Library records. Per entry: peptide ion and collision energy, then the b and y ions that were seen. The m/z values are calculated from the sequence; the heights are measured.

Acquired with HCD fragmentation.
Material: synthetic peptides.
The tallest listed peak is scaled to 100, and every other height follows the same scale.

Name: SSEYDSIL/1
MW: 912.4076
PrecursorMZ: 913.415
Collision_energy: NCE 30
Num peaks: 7
175.071 29 b2
245.186 6 y2
304.114 100 b3
467.177 36 b4
582.204 44 b5
669.236 34 b6
782.320 9 b7

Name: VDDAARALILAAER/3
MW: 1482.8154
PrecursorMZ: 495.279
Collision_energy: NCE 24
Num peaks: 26
175.119 3 y1
215.103 25 b2
223.622 3 y4++
280.164 17 y5++
304.162 3 y2
330.130 6 b3
336.706 4 y6++
350.175 6 b7++
375.199 22 y3
401.167 1 b4
406.717 19 b8++
446.236 53 y4
463.259 15 b9++
506.817 3 y9++
519.801 7 b10++
542.335 12 y10++
555.319 3 b11++
559.320 46 y5
577.854 17 y11++
635.367 100 y12++
672.404 14 y6
692.881 87 y13++
699.342 6 b7
812.426 21 b8
925.510 18 b9
1038.594 2 b10

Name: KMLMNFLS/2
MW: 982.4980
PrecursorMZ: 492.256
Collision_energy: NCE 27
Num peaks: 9
106.050 20 y1
219.134 9 y2
309.659 3 b5++
373.227 5 b3
383.193 3 b6++
504.267 6 b4
618.310 32 b5
765.379 100 b6
878.463 17 b7

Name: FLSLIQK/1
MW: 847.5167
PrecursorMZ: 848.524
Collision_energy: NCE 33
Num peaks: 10
147.113 11 y1
261.160 58 b2
275.171 54 y2
348.192 100 b3
388.255 62 y3
461.276 61 b4
501.340 17 y4
574.360 21 b5
588.372 39 y5
702.419 7 b6

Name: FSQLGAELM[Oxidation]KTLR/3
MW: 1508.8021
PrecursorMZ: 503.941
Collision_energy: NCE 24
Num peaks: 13
175.119 5 y1
235.108 22 b2
288.203 3 y2
363.166 11 b3
453.758 5 y7++
476.250 7 b4
489.276 11 y8++
517.787 100 y9++
574.329 75 y10++
638.358 52 y11++
681.874 69 y12++
1034.566 6 y9
1147.650 3 y10

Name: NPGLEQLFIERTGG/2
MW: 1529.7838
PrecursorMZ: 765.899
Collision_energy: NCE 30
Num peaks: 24
212.103 47 b2
234.108 4 y3
269.124 35 b3
382.208 18 b4
390.210 26 y4
511.251 12 b5
519.252 37 y5
631.841 1 y11++
632.336 46 y6
639.310 10 b6
649.349 2 b11++
660.351 28 y12++
699.872 9 b12++
708.878 100 y13++
728.383 2 b13++
752.394 6 b7
779.405 81 y7
892.489 46 y8
899.462 3 b8
1012.546 2 b9
1020.547 42 y9
1149.590 58 y10
1262.674 19 y11
1319.695 23 y12

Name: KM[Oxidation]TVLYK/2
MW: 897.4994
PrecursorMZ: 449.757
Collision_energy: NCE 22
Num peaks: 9
147.113 71 y1
276.138 13 b2
310.176 32 y2
423.260 6 y3
476.254 6 b4
589.338 39 b5
623.376 35 y5
752.401 61 b6
770.412 100 y6